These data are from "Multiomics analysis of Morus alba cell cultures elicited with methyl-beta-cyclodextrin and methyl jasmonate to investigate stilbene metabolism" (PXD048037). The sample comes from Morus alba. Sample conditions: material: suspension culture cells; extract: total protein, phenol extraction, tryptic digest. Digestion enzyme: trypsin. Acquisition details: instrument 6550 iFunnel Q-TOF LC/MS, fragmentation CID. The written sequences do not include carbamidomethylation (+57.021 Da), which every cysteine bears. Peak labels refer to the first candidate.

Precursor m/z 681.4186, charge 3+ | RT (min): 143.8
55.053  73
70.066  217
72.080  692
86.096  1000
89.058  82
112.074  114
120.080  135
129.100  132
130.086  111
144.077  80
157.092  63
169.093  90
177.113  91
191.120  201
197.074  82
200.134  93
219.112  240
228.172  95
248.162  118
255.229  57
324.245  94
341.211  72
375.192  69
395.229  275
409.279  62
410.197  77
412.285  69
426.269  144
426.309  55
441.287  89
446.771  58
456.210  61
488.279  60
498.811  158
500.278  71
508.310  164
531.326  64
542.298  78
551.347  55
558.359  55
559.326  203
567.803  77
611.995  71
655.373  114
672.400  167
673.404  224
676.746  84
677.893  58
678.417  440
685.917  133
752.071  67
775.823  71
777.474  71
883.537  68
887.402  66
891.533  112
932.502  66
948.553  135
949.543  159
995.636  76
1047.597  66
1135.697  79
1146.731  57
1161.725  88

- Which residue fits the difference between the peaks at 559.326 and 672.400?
  Gap of 113.074 observed, consistent with residue mass 113.084 for leucine or isoleucine (L/I).

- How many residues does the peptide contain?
  Residue count: 19.

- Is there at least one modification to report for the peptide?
  No, nothing to report.

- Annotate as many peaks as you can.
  {"y2": 248.162, "y3": 395.229, "y4": 508.310, "y6": 678.417, "y7": 777.474, "y8": 891.533, "y9": 948.553, "y13 2+": 685.917, "b2": 219.112, "b5": 559.326, "b6": 672.400, "b9": 995.636, "y1-NH3": 130.086, "b5-NH3": 542.298, "b6-NH3": 655.373, "a2": 191.120, "a5": 531.326, "Imm-P": 70.066, "Imm-V": 72.080, "Imm-L/I": 86.096, "Imm-F": 120.080}

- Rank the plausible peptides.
  AFLNLIPLLVGNVGLIFTK, probability 99%